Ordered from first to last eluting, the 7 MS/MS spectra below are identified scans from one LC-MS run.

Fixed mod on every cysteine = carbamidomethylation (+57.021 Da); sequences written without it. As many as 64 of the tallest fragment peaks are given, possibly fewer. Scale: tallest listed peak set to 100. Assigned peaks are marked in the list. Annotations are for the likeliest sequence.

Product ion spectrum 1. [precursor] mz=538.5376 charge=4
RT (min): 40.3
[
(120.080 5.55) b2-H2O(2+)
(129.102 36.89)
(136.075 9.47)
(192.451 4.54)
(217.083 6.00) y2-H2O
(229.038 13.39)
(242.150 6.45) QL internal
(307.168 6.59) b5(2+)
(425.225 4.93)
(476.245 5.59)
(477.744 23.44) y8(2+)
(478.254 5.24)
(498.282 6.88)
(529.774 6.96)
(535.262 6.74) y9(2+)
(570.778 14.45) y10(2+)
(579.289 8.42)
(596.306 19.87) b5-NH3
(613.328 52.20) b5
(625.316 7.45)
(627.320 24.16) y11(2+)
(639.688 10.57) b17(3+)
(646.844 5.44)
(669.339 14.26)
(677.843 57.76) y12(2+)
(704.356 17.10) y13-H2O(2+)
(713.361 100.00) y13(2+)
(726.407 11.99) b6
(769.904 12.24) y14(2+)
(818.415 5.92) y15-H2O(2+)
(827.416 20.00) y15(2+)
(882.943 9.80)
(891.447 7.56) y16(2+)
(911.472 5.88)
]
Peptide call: KQLQDIATLADQRRAAHES
Assignment confidence: secure
Molecular formula: C89H151N31O31; Theoretical neutral mass: 2150.1192 Da; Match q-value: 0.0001; Species: Homo sapiens; Neutral mass: 2150.121 Da

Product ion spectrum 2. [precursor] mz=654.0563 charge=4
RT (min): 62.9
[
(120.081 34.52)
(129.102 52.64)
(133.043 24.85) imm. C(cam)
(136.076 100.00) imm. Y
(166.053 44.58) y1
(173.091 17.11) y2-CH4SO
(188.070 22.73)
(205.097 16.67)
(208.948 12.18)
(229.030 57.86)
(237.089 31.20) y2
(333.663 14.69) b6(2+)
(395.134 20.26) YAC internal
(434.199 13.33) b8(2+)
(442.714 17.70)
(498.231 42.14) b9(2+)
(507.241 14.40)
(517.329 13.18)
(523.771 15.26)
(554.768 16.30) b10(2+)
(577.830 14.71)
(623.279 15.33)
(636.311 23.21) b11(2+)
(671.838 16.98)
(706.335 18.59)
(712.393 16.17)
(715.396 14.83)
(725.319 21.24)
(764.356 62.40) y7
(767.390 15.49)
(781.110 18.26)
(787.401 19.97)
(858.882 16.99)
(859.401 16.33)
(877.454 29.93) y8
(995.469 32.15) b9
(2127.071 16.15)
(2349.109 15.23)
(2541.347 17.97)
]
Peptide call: KDHADVSNQLYACYAIGKDVQAM[Oxidation]
Assignment confidence: probable
Molecular formula: C111H173N31O38S2; Theoretical neutral mass: 2612.1999 Da; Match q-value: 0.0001; Species: Homo sapiens; Neutral mass: 2612.196 Da

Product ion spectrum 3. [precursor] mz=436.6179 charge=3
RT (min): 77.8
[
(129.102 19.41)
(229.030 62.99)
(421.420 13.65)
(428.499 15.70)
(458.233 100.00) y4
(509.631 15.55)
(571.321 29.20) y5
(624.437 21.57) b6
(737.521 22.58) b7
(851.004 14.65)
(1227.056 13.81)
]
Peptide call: KIIVLGLLPRGE
Assignment confidence: probable
Molecular formula: C61H110N16O15; Theoretical neutral mass: 1306.8337 Da; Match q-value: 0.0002; Species: Homo sapiens; Neutral mass: 1306.832 Da

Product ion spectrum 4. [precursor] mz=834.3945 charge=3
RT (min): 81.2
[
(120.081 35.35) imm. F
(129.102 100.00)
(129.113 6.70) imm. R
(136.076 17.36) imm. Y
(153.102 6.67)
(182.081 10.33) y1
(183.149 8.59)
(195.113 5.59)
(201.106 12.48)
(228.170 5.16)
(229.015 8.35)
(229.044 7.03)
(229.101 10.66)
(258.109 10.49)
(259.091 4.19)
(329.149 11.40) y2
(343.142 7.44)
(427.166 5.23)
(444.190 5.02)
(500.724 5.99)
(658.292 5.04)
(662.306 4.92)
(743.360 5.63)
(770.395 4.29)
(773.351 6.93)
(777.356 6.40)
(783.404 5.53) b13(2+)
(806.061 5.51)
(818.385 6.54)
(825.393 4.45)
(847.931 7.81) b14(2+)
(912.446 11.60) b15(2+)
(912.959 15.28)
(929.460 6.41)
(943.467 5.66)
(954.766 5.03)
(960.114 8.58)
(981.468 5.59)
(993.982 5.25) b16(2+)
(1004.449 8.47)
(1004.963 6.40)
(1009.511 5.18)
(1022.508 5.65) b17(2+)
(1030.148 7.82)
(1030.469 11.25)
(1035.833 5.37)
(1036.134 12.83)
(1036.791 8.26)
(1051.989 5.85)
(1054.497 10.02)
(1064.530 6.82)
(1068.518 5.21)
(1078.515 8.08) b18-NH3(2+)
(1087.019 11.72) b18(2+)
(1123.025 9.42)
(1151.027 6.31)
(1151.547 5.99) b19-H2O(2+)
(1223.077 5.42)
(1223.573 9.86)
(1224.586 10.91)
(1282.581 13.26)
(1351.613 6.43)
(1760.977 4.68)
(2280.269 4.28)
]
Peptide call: KPIWTRNPDDITQEEYGEFY
Assignment confidence: probable
Molecular formula: C114H161N27O37; Theoretical neutral mass: 2500.1547 Da; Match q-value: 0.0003; Species: Homo sapiens; Neutral mass: 2500.162 Da

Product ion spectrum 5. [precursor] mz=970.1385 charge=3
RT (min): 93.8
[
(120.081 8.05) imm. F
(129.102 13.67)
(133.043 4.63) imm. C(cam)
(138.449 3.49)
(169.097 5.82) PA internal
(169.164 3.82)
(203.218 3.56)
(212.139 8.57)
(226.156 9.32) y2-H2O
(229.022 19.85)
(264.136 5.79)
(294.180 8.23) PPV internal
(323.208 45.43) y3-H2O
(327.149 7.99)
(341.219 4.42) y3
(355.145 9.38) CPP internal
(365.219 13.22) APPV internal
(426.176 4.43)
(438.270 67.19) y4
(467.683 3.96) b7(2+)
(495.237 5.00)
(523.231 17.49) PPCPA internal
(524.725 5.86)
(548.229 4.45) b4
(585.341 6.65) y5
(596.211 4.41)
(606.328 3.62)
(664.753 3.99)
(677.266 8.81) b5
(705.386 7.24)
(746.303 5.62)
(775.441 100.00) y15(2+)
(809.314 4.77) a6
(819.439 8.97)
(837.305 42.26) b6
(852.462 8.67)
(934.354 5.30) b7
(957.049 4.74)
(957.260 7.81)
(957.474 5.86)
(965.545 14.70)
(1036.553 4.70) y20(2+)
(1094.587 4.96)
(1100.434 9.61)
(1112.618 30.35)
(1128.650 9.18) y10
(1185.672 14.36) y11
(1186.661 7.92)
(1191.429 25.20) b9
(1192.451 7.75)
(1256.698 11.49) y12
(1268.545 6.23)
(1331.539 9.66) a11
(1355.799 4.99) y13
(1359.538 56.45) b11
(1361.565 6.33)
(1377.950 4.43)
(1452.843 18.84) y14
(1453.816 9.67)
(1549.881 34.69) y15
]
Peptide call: KCCVECPPCPAPPVAGPSVFLFPPKP
Assignment confidence: secure
Molecular formula: C132H202N32O34S4; Theoretical neutral mass: 2907.3944 Da; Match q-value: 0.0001; Species: Homo sapiens; Neutral mass: 2907.394 Da

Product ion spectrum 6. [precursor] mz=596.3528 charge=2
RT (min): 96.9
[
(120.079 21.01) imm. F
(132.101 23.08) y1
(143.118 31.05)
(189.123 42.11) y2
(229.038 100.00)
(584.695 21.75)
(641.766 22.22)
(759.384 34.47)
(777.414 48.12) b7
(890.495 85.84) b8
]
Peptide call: KLFTAESLIGL
Assignment confidence: probable
Molecular formula: C56H94N12O16; Theoretical neutral mass: 1190.6911 Da; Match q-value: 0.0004; Species: Homo sapiens; Neutral mass: 1190.691 Da

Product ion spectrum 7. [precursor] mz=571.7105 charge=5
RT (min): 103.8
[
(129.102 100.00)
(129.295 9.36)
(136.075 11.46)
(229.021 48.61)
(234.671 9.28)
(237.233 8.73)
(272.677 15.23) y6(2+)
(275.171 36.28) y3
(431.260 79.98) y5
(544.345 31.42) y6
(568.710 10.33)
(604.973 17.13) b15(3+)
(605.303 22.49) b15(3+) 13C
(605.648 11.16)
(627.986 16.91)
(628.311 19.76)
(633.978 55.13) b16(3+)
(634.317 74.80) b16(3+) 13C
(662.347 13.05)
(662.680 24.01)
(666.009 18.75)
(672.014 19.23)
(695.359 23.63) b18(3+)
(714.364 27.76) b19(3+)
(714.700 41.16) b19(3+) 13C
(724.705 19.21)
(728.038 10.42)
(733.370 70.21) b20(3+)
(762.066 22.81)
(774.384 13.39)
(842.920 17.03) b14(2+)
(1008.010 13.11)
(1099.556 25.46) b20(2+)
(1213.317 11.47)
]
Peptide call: KGSDFDCELRLLIHQSLAGGIIGVKGA
Assignment confidence: probable
Molecular formula: C125H208N36O38S; Theoretical neutral mass: 2853.5171 Da; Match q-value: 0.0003; Species: Homo sapiens; Neutral mass: 2853.516 Da

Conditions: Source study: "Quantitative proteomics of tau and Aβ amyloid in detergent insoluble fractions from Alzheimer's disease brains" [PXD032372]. The specimen is from Homo sapiens. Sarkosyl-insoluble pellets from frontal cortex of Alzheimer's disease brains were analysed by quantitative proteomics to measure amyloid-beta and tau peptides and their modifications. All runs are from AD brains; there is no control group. The protein sample was treated with Lys-N for digestion. Instrument: Orbitrap Eclipse; fragmentation: HCD.